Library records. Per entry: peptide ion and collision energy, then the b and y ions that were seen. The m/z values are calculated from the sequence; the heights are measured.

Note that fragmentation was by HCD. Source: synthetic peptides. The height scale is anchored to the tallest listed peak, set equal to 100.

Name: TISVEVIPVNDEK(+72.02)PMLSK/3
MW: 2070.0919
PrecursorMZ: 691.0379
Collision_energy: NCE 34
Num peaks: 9
147.113 20 y1
215.139 2 b2
302.171 20 b3
347.229 100 y3
388.223 2 y6(2+)
401.239 4 b4
478.269 2 y4
665.340 8 y11(2+)
775.438 7 y6

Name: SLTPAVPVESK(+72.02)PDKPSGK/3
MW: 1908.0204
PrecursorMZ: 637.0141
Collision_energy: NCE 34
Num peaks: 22
147.113 23 y1
201.123 82 b2
204.134 6 y2
291.166 2 y3
302.171 18 b3
364.701 15 y7(2+)
388.219 37 y4
464.759 3 y8(2+)
508.275 5 y9(2+)
516.314 22 y5
572.796 9 y10(2+)
622.330 4 y11(2+)
631.341 4 y6
670.856 100 y12(2+)
720.391 17 y13(2+)
728.394 89 y7
804.436 20 y15(2+)
928.510 9 y8
1015.542 23 y9
1144.584 26 y10
1243.653 9 y11
1340.706 78 y12

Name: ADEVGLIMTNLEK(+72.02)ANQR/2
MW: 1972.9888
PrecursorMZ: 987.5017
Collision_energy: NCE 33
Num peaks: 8
175.119 23 y1
187.071 19 b2
316.114 10 b3
415.182 7 b4
417.220 6 y3
472.204 9 b5
585.288 7 b6
817.416 100 y6

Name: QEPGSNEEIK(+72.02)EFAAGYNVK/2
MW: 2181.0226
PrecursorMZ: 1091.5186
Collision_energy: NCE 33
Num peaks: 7
147.113 54 y1
651.346 55 y6
722.383 78 y7
869.452 47 y8
962.968 84 y17(2+)
1198.610 100 y10
1311.694 79 y11

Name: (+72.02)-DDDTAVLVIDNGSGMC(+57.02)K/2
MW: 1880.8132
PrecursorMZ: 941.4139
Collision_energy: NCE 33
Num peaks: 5
147.113 100 y1
307.143 27 y2
434.668 34 y8(2+)
495.205 31 y4
639.259 30 y6

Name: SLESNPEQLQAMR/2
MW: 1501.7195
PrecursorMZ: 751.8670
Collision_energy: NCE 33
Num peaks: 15
175.119 98 y1
201.123 64 b2
306.159 8 y2
330.166 31 b3
377.197 19 y3
417.198 4 b4
486.750 10 y8(2+)
505.255 19 y4
618.339 16 y5
746.398 20 y6
875.440 13 y7
972.493 100 y8
1086.536 12 y9
1173.568 18 y10
1302.611 10 y11

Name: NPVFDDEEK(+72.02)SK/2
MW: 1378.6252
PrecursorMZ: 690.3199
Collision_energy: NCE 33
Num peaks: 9
147.113 100 y1
212.103 20 b2
234.145 28 y2
311.171 47 b3
434.261 28 y3
458.240 19 b4
807.373 20 y6
922.400 23 y7
1069.468 29 y8

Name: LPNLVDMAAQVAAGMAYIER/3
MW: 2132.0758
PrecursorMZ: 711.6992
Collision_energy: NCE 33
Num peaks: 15
175.119 86 y1
209.126 11 y3(2+)
211.144 100 b2
304.162 17 y2
325.187 33 b3
326.177 21 y5(2+)
438.271 21 b4
580.309 18 y4
651.346 20 y5
783.407 14 b7
839.408 59 y7
854.444 20 b8
910.445 45 y8
981.482 33 y9
1053.540 20 b10

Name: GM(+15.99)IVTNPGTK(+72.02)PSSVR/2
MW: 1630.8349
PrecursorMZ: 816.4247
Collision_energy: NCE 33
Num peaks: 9
175.119 100 y1
205.064 33 b2
318.148 20 b3
500.775 12 y9(2+)
545.304 22 y5
1000.542 92 y9
1114.585 19 y10
1215.633 55 y11
1314.701 17 y12

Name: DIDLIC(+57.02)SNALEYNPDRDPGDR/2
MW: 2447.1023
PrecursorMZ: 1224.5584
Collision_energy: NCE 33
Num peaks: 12
175.119 19 y1
229.118 4 b2
344.145 13 b3
444.220 100 y4
457.229 6 b4
559.247 2 y5
570.313 2 b5
715.348 3 y6
759.353 1 y13(2+)
939.905 1 y16(2+)
1002.456 1 b9
1052.990 2 y18(2+)

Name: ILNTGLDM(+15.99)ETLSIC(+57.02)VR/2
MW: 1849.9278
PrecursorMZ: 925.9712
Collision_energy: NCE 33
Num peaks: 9
175.119 100 y1
227.175 51 b2
274.187 15 y2
341.218 21 b3
442.266 14 b4
499.287 14 b5
705.342 11 y12(2+)
755.866 9 y13(2+)
1409.676 32 y12

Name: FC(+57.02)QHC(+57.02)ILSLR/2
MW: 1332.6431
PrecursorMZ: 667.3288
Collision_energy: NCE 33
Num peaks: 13
175.119 47 y1
288.203 32 y2
308.106 41 b2
375.235 44 y3
436.165 12 b3
449.750 28 y7(2+)
488.319 32 y4
593.795 39 y9(2+)
601.403 33 y5
733.254 11 b5
761.434 90 y6
898.493 100 y7
1026.551 68 y8